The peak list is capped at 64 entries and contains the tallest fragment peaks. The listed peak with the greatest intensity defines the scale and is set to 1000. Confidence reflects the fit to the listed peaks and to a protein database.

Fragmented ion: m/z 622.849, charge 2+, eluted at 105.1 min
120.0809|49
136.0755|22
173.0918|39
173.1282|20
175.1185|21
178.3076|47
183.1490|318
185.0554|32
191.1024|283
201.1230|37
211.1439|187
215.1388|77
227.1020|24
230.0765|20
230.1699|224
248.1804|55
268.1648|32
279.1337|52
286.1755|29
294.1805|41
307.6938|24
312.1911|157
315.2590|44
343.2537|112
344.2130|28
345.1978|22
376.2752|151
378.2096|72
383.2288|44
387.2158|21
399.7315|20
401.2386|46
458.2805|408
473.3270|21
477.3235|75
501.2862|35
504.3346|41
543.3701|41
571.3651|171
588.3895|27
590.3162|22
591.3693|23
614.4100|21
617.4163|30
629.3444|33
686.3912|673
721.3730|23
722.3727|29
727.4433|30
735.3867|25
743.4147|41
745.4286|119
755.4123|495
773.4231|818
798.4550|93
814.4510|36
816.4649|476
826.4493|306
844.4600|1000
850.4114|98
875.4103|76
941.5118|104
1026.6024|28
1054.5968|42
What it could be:
* [TMT6plex]-LDIDSAPITA: confident
PTMs: a TMT 6/10/11-plex tag on the N-terminus; Chemical formula: C52[13C]4H94N11[15N]O19; Share of listed intensity explained: 80%; Backbone bonds with an ion: 8 of 9; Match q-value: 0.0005; Protein: Pyruvate kinase PKM (Pkm, P52480); Residues: 33-42; Species: Mus musculus; Cleavage: one end was not made by the enzyme; Residues the ladder does not order: T9-A10
Fragment ions: 191.1024 [y2]; 401.2386 [y4]; 343.2537 [b1]; 458.2805 [b2]; 571.3651 [b3]; 686.3912 [b4]; 773.4231 [b5]; 844.4600 [b6]; 941.5118 [b7]; 1054.5968 [b8]; 173.0918 [y2-18]; 286.1755 [y3-18]; 383.2288 [y4-18]; 755.4123 [b5-18]; 826.4493 [b6-18]; 315.2590 [a1]; 543.3701 [a3]; 745.4286 [a5]; 816.4649 [a6]; 1026.6024 [a8]; 183.1490 [int. PI-28]; 211.1439 [int. PI]; 215.1388 [int. IT]; 294.1805 [int. PIT-18]; 312.1911 [int. PIT]; 230.1699 [cleaved tag]

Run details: Source species: Mus musculus. Digestion was done with trypsin. Fragmentation: HCD; instrument: Orbitrap Fusion Lumos.